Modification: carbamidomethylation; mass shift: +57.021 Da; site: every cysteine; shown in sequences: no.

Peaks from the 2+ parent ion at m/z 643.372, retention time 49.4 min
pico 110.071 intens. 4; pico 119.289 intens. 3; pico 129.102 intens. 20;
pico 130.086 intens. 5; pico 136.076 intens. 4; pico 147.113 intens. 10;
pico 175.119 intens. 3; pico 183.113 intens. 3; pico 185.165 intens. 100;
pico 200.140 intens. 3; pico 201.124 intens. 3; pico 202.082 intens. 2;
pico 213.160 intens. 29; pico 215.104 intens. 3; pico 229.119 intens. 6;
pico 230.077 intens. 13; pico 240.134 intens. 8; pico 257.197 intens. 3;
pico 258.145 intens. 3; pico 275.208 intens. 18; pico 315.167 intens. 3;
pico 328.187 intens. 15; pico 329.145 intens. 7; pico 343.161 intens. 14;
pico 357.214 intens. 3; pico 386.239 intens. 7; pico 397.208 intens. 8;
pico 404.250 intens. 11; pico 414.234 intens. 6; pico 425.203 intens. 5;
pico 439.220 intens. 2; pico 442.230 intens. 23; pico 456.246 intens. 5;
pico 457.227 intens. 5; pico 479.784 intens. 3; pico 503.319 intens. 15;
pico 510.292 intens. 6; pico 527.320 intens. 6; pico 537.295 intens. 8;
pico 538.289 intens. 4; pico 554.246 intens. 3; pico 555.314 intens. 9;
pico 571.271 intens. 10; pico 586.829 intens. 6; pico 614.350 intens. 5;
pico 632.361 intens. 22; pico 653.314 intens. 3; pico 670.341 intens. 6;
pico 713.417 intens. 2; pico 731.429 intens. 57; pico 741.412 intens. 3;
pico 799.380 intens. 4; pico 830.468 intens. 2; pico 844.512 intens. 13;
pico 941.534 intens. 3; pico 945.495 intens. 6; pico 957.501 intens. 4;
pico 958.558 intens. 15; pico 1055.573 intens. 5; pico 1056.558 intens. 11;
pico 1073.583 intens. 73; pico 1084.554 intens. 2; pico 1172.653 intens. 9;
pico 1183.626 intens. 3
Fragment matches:
147.11,y(1)
275.21,y(2)
404.25,y(3)
503.32,y(4)
632.36,y(5)
731.43,y(6)
844.51,y(7)
958.56,y(8)
479.78,y(8)++
1073.58,y(9)
537.30,y(9)++
1172.65,y(10)
586.83,y(10)++
213.16,b(2)
328.19,b(3)
442.23,b(4)
555.31,b(5)
129.10,y(1)-H2O
130.09,y(1)-NH3
257.20,y(2)-H2O
386.24,y(3)-H2O
614.35,y(5)-H2O
713.42,y(6)-H2O
357.21,y(6)-H2O++
941.53,y(8)-NH3
1055.57,y(9)-H2O
1056.56,y(9)-NH3
425.20,b(4)-NH3
538.29,b(5)-NH3
185.17,a(2)
414.23,a(4)
527.32,a(5)
201.12,internal-VE-CO
202.08,internal-DN-CO
215.10,internal-VD
229.12,internal-VE
230.08,internal-DN
240.13,internal-EK-H2O
258.15,internal-EK
329.15,internal-VDN
343.16,internal-DNI
456.25,internal-NIVE
457.23,internal-VEVE
Proposed sequence: LVDNIVEVEKK, high
Elemental formula: C57H100N14O19 | Calculated mass: 1284.7289 Da | Matched intensity: 87% | Backbone bonds with an ion: 10 of 10 | Order not shown by the fragments: none

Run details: Enzymatic digestion was performed using trypsin. Acquisition details: instrument Orbitrap Exploris 480, fragmentation HCD.